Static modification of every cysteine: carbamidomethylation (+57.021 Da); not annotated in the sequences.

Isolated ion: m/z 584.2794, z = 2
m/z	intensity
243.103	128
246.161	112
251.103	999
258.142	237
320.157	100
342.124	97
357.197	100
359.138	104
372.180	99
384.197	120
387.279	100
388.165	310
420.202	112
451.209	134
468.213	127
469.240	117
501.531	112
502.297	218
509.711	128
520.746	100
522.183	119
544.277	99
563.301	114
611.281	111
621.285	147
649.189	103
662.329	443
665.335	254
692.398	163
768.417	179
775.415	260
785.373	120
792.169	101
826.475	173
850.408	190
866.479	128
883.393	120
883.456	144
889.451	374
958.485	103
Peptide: DYNLCLNQK - confident
Modified residues: only the fixed ones
Monoisotopic mass: 1166.5390 Da
Matched intensity: 41%
Bonds covered: 4 of 8
Taxon: Schizosaccharomyces pombe
Neutral mass: 1166.544 Da
Residues the ladder does not order: D1-Y2, L6-K9
Interpreted peaks:
  251.103 a2
  258.142 y2-NH3
  388.165 internal-NLC
  502.297 y4
  662.329 y5
  775.415 y6
  889.451 y7

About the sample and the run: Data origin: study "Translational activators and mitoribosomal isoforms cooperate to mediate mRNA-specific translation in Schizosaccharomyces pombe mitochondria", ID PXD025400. The sample material stems from Schizosaccharomyces pombe 927. The peptides result from digestion with trypsin. The instrument used was timsTOF Pro.